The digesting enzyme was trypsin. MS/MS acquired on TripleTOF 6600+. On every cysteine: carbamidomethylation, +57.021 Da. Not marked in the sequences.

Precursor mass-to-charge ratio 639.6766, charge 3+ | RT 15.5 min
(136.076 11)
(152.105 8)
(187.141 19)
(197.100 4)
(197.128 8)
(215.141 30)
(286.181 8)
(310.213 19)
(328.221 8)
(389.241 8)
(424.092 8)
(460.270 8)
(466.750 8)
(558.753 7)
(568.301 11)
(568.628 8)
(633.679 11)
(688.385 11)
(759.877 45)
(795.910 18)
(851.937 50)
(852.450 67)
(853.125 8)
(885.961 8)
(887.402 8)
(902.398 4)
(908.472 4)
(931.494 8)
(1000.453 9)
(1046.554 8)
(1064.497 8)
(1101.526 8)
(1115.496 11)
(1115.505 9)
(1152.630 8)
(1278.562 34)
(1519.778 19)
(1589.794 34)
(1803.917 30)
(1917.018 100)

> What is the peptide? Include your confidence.
LTLASQEKDDKLDALEK
Match probability: 99%

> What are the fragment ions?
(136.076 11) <none>
(152.105 8) <none>
(187.141 19) <a2>
(197.100 4) <none>
(197.128 8) <b2-H2O>
(215.141 30) <b2>
(286.181 8) <none>
(310.213 19) <b3-H2O>
(328.221 8) <b3>
(389.241 8) <y3>
(424.092 8) <none>
(460.270 8) <y4>
(466.750 8) <none>
(558.753 7) <none>
(568.301 11) <y15 3+>
(568.628 8) <none>
(633.679 11) <precursor-H2O 3+>
(688.385 11) <y6>
(759.877 45) <y13 2+>
(795.910 18) <none>
(851.937 50) <y15 2+>
(852.450 67) <none>
(853.125 8) <none>
(885.961 8) <b16 2+>
(887.402 8) <none>
(902.398 4) <none>
(908.472 4) <none>
(931.494 8) <y8>
(1000.453 9) <none>
(1046.554 8) <y9>
(1064.497 8) <none>
(1101.526 8) <b10>
(1115.496 11) <none>
(1115.505 9) <none>
(1152.630 8) <none>
(1278.562 34) <none>
(1519.778 19) <none>
(1589.794 34) <y14>
(1803.917 30) <y16>
(1917.018 100) <precursor>